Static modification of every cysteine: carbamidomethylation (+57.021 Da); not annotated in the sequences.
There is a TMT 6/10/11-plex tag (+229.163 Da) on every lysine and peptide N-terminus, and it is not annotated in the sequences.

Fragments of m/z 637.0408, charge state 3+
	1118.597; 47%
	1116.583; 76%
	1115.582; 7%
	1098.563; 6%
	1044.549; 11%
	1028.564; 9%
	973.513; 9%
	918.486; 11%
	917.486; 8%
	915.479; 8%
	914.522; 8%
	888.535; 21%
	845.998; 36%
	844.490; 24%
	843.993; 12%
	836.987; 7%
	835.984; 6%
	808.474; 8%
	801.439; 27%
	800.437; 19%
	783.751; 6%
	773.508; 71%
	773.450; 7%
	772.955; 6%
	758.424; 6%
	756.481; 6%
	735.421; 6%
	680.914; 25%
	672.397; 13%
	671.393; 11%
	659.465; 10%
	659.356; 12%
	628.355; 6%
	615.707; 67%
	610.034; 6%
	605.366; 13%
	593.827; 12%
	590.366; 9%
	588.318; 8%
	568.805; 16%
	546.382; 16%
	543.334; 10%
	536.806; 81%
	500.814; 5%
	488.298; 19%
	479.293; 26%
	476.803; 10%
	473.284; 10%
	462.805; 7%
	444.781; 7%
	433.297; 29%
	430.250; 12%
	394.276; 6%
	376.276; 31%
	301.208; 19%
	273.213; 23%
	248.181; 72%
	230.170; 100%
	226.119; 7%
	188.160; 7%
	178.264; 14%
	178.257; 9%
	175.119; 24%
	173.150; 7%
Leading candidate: AM[Oxidation]TKDN[Deamidated]NLLGK
Match probability: 99%
Other contenders: none in contention
Modified residues: oxidation on M2 and deamidation on N6 | Chemical formula: C74[13C]12H148N17[15N]3O25S | Mass error: +2.5 ppm | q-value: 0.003 | Observed mass: 1908.101 Da | Order taken from the database: M2-T3, K4-D5
Peak annotations: y1 = 376.276 | y2 = 433.297 | y3 = 546.382 | y4 = 659.465 | y5 = 773.508 | y6 = 888.535 | y8++ = 680.914 | b1 = 301.208 | b6++ = 568.805 | y5-NH3 = 756.481 | y8-NH3++ = 672.397 | b6-H2O = 1118.597 | a1 = 273.213 | prec-CH4SO+++ = 615.707 | int(KDN[Deamidated]) = 588.318 | intact tag = 230.170

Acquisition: Origin (species): Cricetulus griseus. Proteins were subjected to digestion with trypsin. Fragment spectra were generated by HCD and measured on Orbitrap Fusion Lumos.